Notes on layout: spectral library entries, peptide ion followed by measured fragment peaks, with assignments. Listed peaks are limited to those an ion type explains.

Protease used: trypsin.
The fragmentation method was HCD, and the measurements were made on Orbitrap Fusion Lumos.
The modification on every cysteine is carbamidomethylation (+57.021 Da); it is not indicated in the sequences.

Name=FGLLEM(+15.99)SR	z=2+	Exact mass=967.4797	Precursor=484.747
# ProductMz	Int.	Ion
102.055	4	Imm-E
120.081	100	Imm-F
143.118	11	int. GL-CO
158.092	5	y1-NH3+
171.113	5	int. GL
175.119	24	y1+
177.102	13	a2+
199.181	10	int. LL-CO
205.097	34	b2+
215.139	6	int. LE-CO
227.176	4	int. LL
243.134	4	int. LE
262.151	5	y2+
318.181	9	b3+
345.188	7	y3-CH4SO+
409.186	7	y3+
474.230	20	y4-CH4SO+
538.229	27	y4+
587.314	26	y5-CH4SO+
651.312	26	y5+
700.398	9	y6-CH4SO+
757.421	24	y7-CH4SO+
764.396	6	y6+
821.416	13	y7+
Est. probability: 0.99